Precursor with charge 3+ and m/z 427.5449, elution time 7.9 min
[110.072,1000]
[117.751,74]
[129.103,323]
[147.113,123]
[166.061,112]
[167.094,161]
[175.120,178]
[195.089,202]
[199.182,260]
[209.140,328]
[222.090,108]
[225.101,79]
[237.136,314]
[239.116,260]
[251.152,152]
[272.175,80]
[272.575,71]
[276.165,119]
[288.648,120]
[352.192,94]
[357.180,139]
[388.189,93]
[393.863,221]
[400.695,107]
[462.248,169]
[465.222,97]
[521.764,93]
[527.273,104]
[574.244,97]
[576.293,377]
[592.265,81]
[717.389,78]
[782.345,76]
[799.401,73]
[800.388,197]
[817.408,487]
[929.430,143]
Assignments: 110.072 is immonium H | 576.293 is y4 | 239.116 is b2 | 393.863 is y9^3 | 800.388 is y6 | 175.120 is y1 | 462.248 is y3 | 251.152 is internal HI | 929.430 is y7 | 357.180 is y5^2 | 288.648 is y4^2 | 276.165 is y2 | 400.695 is y6^2 | 465.222 is y7^2 | 521.764 is y8^2 | 225.101 is internal SH
Suggested sequence: THIESHNWTR
How sure: 99%
Alternatives: none
Modifications: none | Elemental formula: C55H81N19O17 | Precursor mass error: +5.5 ppm | Matched intensity: 51% | Species: Saccharomyces cerevisiae | Precursor neutral mass: 1279.613 Da | Specificity: one end was not made by the enzyme

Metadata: The sample was sourced from Saccharomyces cerevisiae. Experimental condition: material: mitochondria; genotype: wild type; method: Orbitrap Exploris 480, DDA positive mode. Proteolysis was carried out with trypsin. Spectra were acquired by HCD fragmentation.